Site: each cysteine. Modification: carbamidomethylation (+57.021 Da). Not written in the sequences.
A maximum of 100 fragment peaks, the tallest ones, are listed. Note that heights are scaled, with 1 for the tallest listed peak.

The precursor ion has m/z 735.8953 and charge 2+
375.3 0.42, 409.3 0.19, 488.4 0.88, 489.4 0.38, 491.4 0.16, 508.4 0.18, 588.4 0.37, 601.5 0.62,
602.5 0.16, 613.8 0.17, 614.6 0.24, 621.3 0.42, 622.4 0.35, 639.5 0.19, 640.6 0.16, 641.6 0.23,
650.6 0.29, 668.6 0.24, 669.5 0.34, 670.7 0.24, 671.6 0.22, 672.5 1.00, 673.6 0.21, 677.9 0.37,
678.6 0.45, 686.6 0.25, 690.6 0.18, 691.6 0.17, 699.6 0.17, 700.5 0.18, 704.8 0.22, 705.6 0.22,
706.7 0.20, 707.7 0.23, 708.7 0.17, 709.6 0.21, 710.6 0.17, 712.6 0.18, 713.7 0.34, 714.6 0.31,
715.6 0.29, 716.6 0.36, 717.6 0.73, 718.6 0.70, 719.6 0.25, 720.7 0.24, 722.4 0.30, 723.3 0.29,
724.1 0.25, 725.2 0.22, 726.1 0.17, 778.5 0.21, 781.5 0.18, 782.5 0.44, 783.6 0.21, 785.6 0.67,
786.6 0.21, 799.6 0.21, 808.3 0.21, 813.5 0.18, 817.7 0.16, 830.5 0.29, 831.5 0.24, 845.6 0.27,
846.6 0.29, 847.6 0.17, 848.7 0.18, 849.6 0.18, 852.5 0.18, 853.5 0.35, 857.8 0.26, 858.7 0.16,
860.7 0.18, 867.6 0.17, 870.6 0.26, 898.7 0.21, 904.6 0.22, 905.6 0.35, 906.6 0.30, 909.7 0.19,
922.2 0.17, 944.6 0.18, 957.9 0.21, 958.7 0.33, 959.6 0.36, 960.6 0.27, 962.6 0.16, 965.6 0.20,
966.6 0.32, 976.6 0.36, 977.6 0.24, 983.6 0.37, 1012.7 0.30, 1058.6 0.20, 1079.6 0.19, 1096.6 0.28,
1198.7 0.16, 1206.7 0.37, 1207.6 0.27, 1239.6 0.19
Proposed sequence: GNTGENLLALLE(me)GR - 0.90
Calculated mass: 1469.7838 Da; Precursor mass error: -5.3 ppm; Explained intensity: 26%; Bond coverage: 10 of 13; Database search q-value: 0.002; Measured neutral mass: 1469.776 Da
Peak identities: 375.3 y3; 488.4 y4; 601.5 y5; 672.5 y6; 785.6 y7; 898.7 y8; 1012.7 y9; 1198.7 y11; 650.6 y12^2; 707.7 y13^2; 870.6 b9; 983.6 b10; 1096.6 b11; 781.5 b8-18; 852.5 b9-18; 965.6 b10-18; 489.4 y4 iso1; 602.5 y5 iso1; 673.6 y6 iso1; 786.6 y7 iso1

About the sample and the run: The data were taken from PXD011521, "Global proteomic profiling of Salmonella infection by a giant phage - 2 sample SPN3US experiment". Protease for the digest: trypsin. Measurements were performed with LTQ Orbitrap Velos as the instrument. MS2 resolution: low (0.5 m/z tolerance).